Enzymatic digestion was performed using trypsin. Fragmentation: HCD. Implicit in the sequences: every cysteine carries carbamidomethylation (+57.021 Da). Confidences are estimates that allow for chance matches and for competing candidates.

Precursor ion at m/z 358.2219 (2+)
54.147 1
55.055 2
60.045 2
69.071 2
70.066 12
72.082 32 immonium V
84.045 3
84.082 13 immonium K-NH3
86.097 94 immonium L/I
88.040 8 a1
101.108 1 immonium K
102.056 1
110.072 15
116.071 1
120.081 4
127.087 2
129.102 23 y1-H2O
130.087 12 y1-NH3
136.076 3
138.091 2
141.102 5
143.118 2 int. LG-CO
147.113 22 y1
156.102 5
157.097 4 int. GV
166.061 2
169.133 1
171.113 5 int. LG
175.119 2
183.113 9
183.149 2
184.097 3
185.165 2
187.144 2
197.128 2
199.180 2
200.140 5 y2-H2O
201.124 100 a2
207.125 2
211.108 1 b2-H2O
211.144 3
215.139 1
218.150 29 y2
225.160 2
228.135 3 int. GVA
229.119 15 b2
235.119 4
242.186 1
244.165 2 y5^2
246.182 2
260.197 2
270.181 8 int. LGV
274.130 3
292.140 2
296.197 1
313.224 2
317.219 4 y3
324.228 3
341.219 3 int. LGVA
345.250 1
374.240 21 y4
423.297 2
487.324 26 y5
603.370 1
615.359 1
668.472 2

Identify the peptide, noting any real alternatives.
DLLGVAK (0.99)

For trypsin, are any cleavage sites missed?
There are none.